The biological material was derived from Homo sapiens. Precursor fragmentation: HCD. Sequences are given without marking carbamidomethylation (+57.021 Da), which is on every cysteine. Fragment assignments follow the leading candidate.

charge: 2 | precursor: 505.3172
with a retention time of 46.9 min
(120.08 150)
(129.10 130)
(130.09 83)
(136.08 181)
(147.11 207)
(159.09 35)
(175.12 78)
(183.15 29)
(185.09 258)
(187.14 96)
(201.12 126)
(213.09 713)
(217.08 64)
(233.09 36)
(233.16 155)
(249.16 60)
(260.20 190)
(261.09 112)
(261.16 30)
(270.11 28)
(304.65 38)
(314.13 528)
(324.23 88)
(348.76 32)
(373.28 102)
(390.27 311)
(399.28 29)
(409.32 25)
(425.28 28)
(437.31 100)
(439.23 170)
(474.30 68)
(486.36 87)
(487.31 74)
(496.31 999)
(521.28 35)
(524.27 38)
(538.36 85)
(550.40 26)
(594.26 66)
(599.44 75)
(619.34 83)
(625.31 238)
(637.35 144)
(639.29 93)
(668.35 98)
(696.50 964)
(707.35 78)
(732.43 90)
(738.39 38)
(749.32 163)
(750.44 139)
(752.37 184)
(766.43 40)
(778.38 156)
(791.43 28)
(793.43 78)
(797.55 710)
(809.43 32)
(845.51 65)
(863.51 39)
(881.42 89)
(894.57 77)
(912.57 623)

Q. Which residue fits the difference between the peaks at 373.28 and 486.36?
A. The interval measures 113.08 and matches leucine or isoleucine (L/I), residue mass 113.08.

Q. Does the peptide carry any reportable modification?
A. No, nothing to report.

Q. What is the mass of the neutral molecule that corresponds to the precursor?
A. 1008.620 Da, the result of (m/z minus 1.00728) times 2.

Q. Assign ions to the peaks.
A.
147.11: y1
260.20: y2
373.28: y3
486.36: y4
599.44: y5
696.50: y6
348.76: y6++
797.55: y7
399.28: y7++
912.57: y8
213.09: b2
314.13: b3
524.27: b5
637.35: b6
750.44: b7
863.51: b8
129.10: y1-H2O
130.09: y1-NH3
390.27: y7-H2O++
894.57: y8-H2O
619.34: b6-H2O
732.43: b7-H2O
845.51: b8-H2O
185.09: a2
496.31: precursor-H2O++
217.08: internal-DT
324.23: internal-PIL
425.28: internal-TPIL
437.31: internal-PILI
550.40: internal-PILII

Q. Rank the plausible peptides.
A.
1. PDTPILIIK (firm, 99%)